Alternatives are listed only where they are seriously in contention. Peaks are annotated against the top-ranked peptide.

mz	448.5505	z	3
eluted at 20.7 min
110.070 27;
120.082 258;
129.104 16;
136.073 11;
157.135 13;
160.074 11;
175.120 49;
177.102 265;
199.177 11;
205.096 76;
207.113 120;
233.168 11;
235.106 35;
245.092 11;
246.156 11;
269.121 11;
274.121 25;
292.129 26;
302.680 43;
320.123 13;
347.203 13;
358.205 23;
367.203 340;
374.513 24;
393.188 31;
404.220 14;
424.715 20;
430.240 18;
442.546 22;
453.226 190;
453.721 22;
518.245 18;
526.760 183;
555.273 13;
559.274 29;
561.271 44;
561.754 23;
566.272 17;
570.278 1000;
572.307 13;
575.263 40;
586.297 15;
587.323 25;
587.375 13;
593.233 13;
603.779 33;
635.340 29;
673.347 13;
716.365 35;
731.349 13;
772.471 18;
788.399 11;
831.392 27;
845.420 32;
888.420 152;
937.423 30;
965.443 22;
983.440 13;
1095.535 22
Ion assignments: 175.120 y1 +R, 246.156 y2 +A, 347.203 y3 +T, 302.680 y5++ +RT, 367.203 y6++ +E, 424.715 y7++ +D, 453.226 y8++ +G, 526.760 y9++ +F, 570.278 y10++ +S, 205.096 b2 +GF, 292.129 b3 +S, 430.240 y4-H2O, 587.323 y5-NH3, 716.365 y6-NH3, 831.392 y7-NH3, 888.420 y8-NH3, 518.245 y9-NH3++, 561.271 y10-H2O++, 561.754 y10-NH3++, 274.121 b3-H2O, 593.233 b6-H2O, 177.102 a2, 442.546 prec-H2O+++, 207.113 FS-CO internal, 235.106 FS internal, 320.123 FGD internal, 120.082 imm. F
Candidate: GFSFGDERTTAR
Probability correct: 99%
Formula: C57H86N18O20 | Theoretical neutral mass: 1342.6266 Da | Backbone bonds with an ion: 9 of 11 | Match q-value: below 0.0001 | Protein's organism: Cyprinus carpio

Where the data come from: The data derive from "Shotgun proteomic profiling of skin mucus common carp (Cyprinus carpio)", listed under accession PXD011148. Taxon: Cyprinus carpio. The sample: material: skin mucus; treatment: Ichthyophthirius multifiliis exposure by cohabitation; time: 9 days post-exposure; group: exposed 9 days. Digestion protease: trypsin. Spectra from TripleTOF 5600.